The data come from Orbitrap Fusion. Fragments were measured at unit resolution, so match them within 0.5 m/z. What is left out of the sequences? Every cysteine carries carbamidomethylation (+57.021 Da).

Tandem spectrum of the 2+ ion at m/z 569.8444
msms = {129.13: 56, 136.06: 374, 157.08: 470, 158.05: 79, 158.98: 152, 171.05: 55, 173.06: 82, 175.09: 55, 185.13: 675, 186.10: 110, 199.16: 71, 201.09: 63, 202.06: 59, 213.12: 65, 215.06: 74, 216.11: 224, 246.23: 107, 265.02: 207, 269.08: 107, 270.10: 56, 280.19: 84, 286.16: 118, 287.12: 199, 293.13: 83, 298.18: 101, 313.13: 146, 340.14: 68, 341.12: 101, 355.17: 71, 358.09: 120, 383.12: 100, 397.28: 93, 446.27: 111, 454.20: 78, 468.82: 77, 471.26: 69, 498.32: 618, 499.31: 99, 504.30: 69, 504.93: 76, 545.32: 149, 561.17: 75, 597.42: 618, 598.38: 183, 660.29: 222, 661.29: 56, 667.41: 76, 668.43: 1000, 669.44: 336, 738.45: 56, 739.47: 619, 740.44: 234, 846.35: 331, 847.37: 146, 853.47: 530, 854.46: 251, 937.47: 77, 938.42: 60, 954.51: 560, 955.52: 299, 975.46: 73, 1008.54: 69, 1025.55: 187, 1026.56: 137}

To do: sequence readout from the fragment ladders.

For the precursor at m/z 569.8444 in charge state 2+, the neutral mass is 1137.674 Da.

The y ions, taken from the C-terminus, build up from water plus a proton (19.018):
y? 298.18: +279.16 = an unresolved gap
y? 397.28: +99.10 = V
y? 498.32: +101.04 = T
y? 597.42: +99.10 = V
y? 668.43: +71.01 = A
y? 739.47: +71.04 = A
y? 853.47: +114.00 = N
y? 954.51: +101.04 = T
y? 1025.55: +71.04 = A
Remaining mass between the last y ion and MH+: 113.13 = L/I

Starting from a proton (1.007), the b series reads from the N-terminus:
b? 286.16: +285.15 = perhaps E + R, or V + W (order unknown)
b? 471.26: +185.10 = perhaps A + N, or G + K/Q (order unknown)

The steps fix LATNAAVTV(279.16 Da), where a mass stands for residues that they leave open. Leu and Ile weigh the same, so both are written L.

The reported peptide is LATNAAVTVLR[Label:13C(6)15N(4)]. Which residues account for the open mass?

LR[Label:13C(6)15N(4)] accounts for the 279.16 gap (calc. 279.193).
The peptide's calculated mass is 1137.675 Da.

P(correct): 0.99
Matched peaks: {"y2": 298.18, "y3": 397.28, "y4": 498.32, "y5": 597.42, "y6": 668.43, "y7": 739.47, "y8": 853.47, "y9": 954.51, "y10": 1025.55, "b3": 286.16, "b5": 471.26, "y2-H2O": 280.19, "y10-NH3": 1008.54, "y10-H2O^2": 504.30, "b4-NH3": 383.12, "b5-NH3": 454.20, "a2": 157.08, "y1 or b2": 185.13, "y4 M+1": 499.31, "y5 M+1": 598.38, "y6 M+1": 669.44, "y7 M+1": 740.44, "y8 M+1": 854.46, "y9 M+1": 955.52, "y10 M+1": 1026.56}